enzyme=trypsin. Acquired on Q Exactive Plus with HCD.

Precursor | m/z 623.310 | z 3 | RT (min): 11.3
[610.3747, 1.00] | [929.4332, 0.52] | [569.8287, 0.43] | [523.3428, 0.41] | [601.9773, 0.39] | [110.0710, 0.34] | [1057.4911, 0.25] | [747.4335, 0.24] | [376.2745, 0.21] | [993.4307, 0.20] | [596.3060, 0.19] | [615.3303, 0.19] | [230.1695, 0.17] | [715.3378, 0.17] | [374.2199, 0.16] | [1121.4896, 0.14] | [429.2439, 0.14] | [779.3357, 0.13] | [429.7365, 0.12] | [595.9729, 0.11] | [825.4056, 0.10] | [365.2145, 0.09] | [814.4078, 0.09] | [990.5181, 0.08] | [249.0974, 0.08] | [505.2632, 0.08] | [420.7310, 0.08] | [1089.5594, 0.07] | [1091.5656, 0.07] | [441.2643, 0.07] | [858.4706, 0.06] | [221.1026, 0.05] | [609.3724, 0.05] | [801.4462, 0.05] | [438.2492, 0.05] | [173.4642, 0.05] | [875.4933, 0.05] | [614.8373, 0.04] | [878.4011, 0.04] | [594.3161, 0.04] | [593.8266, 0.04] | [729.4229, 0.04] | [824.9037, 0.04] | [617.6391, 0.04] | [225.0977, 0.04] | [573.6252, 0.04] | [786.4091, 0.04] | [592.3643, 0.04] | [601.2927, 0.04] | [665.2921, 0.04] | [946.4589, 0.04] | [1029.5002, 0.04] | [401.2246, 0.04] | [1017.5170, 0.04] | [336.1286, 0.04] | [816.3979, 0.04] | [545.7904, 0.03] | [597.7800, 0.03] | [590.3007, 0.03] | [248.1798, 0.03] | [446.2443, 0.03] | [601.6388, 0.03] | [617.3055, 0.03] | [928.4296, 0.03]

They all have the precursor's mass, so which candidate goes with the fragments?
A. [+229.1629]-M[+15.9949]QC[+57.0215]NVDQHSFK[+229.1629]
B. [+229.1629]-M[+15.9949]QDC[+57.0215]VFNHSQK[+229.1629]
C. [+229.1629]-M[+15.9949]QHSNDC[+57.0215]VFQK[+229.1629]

[+229.1629]-M[+15.9949]QC[+57.0215]NVDQHSFK[+229.1629], candidate A. Count of matched b and y ions: 14 for A, 2 for B and 2 for C.

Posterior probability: 0.99
Fragment matches:
y1: 376.2745
y2: 523.3428
y3: 610.3747
y4: 747.4335
y4 2+: 374.2199
y5: 875.4933
y5 2+: 438.2492
y6: 990.5181
b2: 505.2632
b3: 665.2921
b4: 779.3357
b5: 878.4011
b6: 993.4307
b7: 1121.4896
y3-H2O: 592.3643
y4-H2O: 729.4229
y4-H2O 2+: 365.2145
y5-NH3: 858.4706
y5-H2O 2+: 429.2439
y5-NH3 2+: 429.7365
b2-CH4SO: 441.2643
b3-CH4SO: 601.2927
b4-CH4SO: 715.3378
b5-CH4SO: 814.4078
b6-CH4SO: 929.4332
b7-CH4SO: 1057.4911
precursor-CH4SO 3+: 601.9773
precursor-H2O 3+: 617.3055
precursor-NH3 3+: 617.6391
internal-HS: 225.0977
Imm-H: 110.0710
whole tag: 230.1695